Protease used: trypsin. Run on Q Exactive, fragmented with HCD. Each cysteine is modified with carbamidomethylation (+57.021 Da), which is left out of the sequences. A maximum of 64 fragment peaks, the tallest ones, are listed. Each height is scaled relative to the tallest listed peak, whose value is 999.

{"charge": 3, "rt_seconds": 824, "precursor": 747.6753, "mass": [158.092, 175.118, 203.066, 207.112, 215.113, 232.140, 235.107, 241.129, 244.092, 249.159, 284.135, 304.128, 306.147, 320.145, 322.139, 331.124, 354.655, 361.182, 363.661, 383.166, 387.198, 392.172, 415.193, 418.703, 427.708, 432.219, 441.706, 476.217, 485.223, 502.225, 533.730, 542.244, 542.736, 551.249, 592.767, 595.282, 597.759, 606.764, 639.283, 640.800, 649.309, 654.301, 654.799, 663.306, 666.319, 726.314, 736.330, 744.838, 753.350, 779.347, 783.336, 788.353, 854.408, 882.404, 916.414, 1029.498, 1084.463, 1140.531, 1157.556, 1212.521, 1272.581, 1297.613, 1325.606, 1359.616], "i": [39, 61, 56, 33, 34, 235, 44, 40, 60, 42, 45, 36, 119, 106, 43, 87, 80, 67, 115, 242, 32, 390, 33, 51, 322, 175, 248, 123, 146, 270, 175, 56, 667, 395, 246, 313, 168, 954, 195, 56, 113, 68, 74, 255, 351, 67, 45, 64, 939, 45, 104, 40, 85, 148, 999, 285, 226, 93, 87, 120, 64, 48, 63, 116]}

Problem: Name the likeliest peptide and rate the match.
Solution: TREDHSGVSDQLYSAYAEGR
Confidence: 99%

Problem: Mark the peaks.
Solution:
| m/z | ion |
|---|---|
| 158.09 | y1-NH3 |
| 175.12 | y1 |
| 203.07 | int(SD) |
| 207.11 | int(AY-CO) |
| 215.11 | y2-NH3 |
| 232.14 | y2 |
| 235.11 | int(AY) |
| 241.13 | b2-NH3 |
| 244.09 | int(DQ) |
| 304.13 | int(YSA-H2O) |
| 320.15 | b5++ |
| 322.14 | int(YSA) |
| 331.12 | int(SDQ) |
| 354.66 | b6-H2O++ |
| 361.18 | y3 |
| 363.66 | b6++ |
| 383.17 | b7-H2O++ |
| 387.20 | b3 |
| 392.17 | b7++ |
| 415.19 | y4-NH3 |
| 432.22 | y4 |
| 441.71 | b8++ |
| 476.22 | b9-H2O++ |
| 485.22 | b9++ |
| 502.23 | b4 |
| 533.73 | b10-H2O++ |
| 542.74 | b10++ |
| 595.28 | y5 |
| 597.76 | b11-H2O++ |
| 606.76 | b11++ |
| 639.28 | b5 |
| 654.30 | b12-H2O++ |
| 654.80 | b12-NH3++ |
| 663.31 | b12++ |
| 666.32 | y6 |
| 726.31 | b6 |
| 736.33 | y7-NH3 |
| 744.84 | b13++ |
| 753.35 | y7 |
| 779.35 | b14-H2O++ |
| 783.34 | b7 |
| 788.35 | b14++ |
| 854.41 | a8 |
| 882.40 | b8 |
| 916.41 | y8 |
| 1029.50 | y9 |
| 1084.46 | b10 |
| 1140.53 | y10-NH3 |
| 1157.56 | y10 |
| 1212.52 | b11 |
| 1272.58 | y11 |
| 1297.61 | a12 |
| 1325.61 | b12 |
| 1359.62 | y12 |

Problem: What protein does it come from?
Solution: A-type ATP synthase subunit B (atpB, O27035, Methanothermobacter thermautotrophicus), residues 366 to 385.